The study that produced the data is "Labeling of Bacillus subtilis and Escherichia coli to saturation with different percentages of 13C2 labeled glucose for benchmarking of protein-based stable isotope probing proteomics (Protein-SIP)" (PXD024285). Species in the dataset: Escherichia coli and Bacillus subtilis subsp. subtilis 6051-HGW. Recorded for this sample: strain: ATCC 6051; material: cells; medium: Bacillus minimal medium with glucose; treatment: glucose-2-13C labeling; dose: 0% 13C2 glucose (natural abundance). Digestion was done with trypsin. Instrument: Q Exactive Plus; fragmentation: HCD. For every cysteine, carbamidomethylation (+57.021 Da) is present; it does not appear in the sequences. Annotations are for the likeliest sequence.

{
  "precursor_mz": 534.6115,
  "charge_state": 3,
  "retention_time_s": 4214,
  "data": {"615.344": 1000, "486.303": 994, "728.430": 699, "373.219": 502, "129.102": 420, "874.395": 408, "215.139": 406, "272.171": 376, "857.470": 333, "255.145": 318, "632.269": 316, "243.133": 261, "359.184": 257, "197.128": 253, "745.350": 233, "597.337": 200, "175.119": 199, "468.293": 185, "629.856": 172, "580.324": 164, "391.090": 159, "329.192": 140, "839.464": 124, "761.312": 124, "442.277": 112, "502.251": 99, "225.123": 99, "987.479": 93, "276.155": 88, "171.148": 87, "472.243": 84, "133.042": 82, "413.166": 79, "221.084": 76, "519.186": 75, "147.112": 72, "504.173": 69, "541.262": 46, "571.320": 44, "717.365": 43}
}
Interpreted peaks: y1 +R = 175.119; y2 +P = 272.171; y3 +T = 373.219; y4 +L = 486.303; y5 +E = 615.344; y6 +L = 728.430; y7 +E = 857.470; b4 = 472.243; b5 +C = 632.269; b6 +I = 745.350; b7 +E = 874.395; b8 +L = 987.479; y2-NH3 = 255.145; y4-H2O = 468.293; y5-H2O = 597.337; y7-H2O = 839.464; int(LT-H2O) = 197.128; int(LT) = 215.139; int(IE-H2O) = 225.123; int(IE) = 243.133; int(DDC) = 391.090; int(DDCI) = 504.173; int(KDDC) = 519.186; imm. C(cam) = 133.042
Leading candidate: IKDDCIELELTPR - strong or IKDDCLELELTPR - very weak
Leucine and isoleucine cannot be told apart here.
Mods: only the fixed ones
Share of listed intensity explained: 79%
Protein: Immunity protein WapI (wapI, Q07836)
Position in protein: 4-16
Measured neutral mass: 1600.813 Da
Order taken from the database: I1-D4